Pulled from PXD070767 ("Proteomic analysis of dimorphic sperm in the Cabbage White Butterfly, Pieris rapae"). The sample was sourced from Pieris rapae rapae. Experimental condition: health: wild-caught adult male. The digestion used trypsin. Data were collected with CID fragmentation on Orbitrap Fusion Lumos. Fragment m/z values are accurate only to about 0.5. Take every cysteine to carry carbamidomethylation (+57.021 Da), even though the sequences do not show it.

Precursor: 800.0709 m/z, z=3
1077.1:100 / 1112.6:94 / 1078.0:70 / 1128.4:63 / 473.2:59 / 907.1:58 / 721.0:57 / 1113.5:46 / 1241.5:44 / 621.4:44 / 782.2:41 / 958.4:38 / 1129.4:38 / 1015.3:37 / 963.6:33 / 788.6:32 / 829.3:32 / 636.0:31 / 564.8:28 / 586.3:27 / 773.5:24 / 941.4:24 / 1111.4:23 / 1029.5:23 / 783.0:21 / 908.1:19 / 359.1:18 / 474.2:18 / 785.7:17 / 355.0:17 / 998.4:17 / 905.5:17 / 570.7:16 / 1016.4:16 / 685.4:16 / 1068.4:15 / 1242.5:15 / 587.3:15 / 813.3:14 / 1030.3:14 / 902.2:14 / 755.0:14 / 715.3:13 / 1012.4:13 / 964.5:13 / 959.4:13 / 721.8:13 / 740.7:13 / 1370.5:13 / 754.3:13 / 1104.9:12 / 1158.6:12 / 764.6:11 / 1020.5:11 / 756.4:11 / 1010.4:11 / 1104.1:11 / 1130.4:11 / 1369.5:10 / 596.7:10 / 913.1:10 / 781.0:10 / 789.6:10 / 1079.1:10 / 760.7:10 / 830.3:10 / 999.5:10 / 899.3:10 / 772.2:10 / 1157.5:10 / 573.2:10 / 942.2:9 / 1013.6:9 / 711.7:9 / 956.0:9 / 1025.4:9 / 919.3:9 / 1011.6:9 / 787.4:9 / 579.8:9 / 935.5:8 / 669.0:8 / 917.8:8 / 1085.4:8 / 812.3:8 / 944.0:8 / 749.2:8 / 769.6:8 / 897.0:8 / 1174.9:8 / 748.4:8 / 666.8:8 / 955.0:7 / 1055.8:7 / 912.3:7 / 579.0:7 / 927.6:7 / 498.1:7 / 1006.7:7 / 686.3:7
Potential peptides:
  INCGQAEELIIQAENELNLAR - 99%
Mods: only the fixed ones
Mass error: -2.1 ppm
Cleavages seen: 14 of 20
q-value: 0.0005
Measured neutral mass: 2397.191 Da
Order taken from the database: I1-Q5, A6-E7, E8-L9
What each peak is: b19(2+) at 1077.1 | b20(2+) at 1112.6 | b10 at 1128.4 | y4 at 473.2 | b16(2+) at 907.1 | b13(2+) at 721.0 | b11 at 1241.5 | b11(2+) at 621.4 | y8 at 958.4 | b10 13C at 1129.4 | b9 at 1015.3 | b17(2+) at 963.6 | y7 at 829.3 | y11(2+) at 636.0 | b10(2+) at 564.8 | y5 at 586.3 | y8-17 at 941.4 | y9 at 1029.5 | y3 at 359.1 | y4 13C at 474.2 | b9 13C at 1016.4 | b12(2+) at 685.4 | b11 13C at 1242.5 | y14(2+) at 813.3 | y9 13C at 1030.3 | y6 at 715.3 | y8 13C at 959.4 | b18(2+) at 1020.5 | b12 at 1369.5 | y7 13C at 830.3 | y10 at 1157.5 | b5 at 573.2 | y8-17 13C at 942.2